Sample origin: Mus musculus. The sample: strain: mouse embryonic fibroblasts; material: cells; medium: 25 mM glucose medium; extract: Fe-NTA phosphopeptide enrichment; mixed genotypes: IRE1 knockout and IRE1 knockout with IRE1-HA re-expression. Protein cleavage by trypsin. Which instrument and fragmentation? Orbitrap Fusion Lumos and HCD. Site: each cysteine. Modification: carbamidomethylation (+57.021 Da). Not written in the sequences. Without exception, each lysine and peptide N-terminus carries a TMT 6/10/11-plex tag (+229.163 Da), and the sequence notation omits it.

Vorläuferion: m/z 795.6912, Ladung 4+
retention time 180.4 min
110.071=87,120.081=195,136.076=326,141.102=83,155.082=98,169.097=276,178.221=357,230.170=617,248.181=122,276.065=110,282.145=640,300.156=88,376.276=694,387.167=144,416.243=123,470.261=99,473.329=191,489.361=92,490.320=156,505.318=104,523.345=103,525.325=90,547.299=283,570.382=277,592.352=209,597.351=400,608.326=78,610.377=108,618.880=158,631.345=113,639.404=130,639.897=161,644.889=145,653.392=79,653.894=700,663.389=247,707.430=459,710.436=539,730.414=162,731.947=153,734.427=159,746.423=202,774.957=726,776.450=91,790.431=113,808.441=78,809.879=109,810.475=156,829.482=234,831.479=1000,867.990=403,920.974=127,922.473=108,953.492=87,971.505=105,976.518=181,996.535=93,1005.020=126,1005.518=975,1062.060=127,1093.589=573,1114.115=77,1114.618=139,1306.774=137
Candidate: AKVYEGSILEADCDILIPAASEK - 99%
Chemical formula: C133[13C]12H238N29[15N]3O44S; Monoisotopic mass: 3178.7404 Da; Precursor mass error: -1.5 ppm; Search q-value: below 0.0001; Source protein: Glutamate dehydrogenase 1, mitochondrial (Glud1, P26443); Species: Mus musculus
Fragment annotation:
136.08: immonium Y
141.10: PA-CO internal
169.10: PA internal
230.17: tag ion
276.07: DC internal
376.28: y1
416.24: y6++
505.32: y2
525.33: b5++
592.35: y3
597.35: b7++
644.89: b8-H2O++
653.89: b8++
663.39: y4
710.44: b9++
734.43: y5
774.96: b10++
810.48: b11++
831.48: y6
867.99: b12++
1005.52: b14++
1062.06: b15++
1306.77: b8